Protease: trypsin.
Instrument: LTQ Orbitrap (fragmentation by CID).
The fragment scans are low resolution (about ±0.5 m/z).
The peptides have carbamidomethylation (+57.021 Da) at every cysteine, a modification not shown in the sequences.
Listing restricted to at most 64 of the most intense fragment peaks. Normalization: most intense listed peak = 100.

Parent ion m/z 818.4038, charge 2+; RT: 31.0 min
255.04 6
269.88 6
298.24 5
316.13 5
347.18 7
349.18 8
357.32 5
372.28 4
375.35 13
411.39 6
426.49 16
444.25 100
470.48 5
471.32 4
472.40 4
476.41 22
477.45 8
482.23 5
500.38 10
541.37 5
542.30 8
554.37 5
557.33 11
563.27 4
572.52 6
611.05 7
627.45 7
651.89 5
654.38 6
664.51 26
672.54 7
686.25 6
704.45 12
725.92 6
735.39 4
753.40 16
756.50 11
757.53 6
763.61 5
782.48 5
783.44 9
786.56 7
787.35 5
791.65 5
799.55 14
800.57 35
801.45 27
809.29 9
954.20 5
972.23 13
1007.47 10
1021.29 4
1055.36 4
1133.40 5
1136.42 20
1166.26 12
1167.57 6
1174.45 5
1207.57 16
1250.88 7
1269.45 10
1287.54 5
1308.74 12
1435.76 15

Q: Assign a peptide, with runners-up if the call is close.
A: TVDIAEDEVTTLSDK, 99%

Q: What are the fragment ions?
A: 298.24: b3-H2O | 316.13: b3 | 349.18: y3 | 411.39: b4-H2O | 444.25: y4-H2O | 472.40: a5 | 482.23: b5-H2O | 500.38: b5 | 563.27: y5 | 664.51: y6 | 763.61: y7 | 809.29: prec-H2O 2+ | 972.23: b9 | 1007.47: y9 | 1055.36: b10-H2O | 1136.42: y10 | 1174.45: b11 | 1207.57: y11 | 1269.45: b12-H2O | 1287.54: b12 | 1435.76: y13

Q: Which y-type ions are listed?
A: y3, y5, y6, y7, y9, y10, y11 and y13.

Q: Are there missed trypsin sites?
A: No missed cleavages.

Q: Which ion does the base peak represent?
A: You are looking at y4-H2O at m/z 444.25, which corresponds to the last 4 residues (LSDK), charge 1+ after loss of water.